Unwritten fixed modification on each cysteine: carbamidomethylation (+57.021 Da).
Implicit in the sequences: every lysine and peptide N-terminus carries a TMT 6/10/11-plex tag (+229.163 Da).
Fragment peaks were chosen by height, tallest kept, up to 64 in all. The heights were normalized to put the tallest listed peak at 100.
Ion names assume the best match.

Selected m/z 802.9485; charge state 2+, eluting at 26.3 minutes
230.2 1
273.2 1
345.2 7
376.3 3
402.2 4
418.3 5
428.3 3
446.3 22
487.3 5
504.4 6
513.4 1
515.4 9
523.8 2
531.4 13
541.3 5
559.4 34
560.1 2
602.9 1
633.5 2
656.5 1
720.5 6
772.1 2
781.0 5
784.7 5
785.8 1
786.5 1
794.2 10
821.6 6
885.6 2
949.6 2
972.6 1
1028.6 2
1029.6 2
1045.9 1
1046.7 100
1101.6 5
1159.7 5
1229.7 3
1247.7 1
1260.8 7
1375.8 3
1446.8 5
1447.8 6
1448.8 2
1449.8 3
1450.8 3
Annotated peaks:
ion	m/z
y1 +K	376.3
y2 +Q	504.4
y3 +E	633.5
y4 +S	720.5
y5 +T	821.6
y6 +Q	949.6
y7 +P	1046.7
y8 +I	1159.7
y9 +T	1260.8
b1 +D	345.2
b2 +T	446.3
b3 +I	559.4
b4 +P	656.5
b5 +Q	784.7
b6 +T	885.6
b7 +S	972.6
b8 +E	1101.6
b9 +Q	1229.7
y2-NH3	487.3
y5-H2O(2+)	402.2
y7-H2O	1028.6
b2-H2O	428.3
b3-H2O	541.3
a2	418.3
a3	531.4
precursor-H2O(2+)	794.2
b5 M+1	785.8
Candidate: DTIPQTSEQK [0.99]
Modifications: only the fixed ones | Monoisotopic mass: 1603.8823 Da | Error: +0.1 ppm | Explained intensity: 84% | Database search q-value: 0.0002 | Protein's organism: Homo sapiens | Precursor neutral mass: 1603.882 Da | Residues whose order the peaks leave open: none

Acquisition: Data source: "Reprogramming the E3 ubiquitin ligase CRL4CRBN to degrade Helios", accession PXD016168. In terms of species, the sample is from Homo sapiens. Experimental condition: run type: fraction series; strain: Jurkat; material: cells; health: T-cell acute lymphoblastic leukemia cell line; time: 4 hours; tmt channels: vehicle (DMSO) x3, ALV1 1 µM, ALV2 1 µM; fraction: 22. The digest was prepared with trypsin. Fragment spectra were generated by CID and measured on Orbitrap Fusion Lumos. Low-resolution MS/MS; allow 0.5 m/z on fragment masses.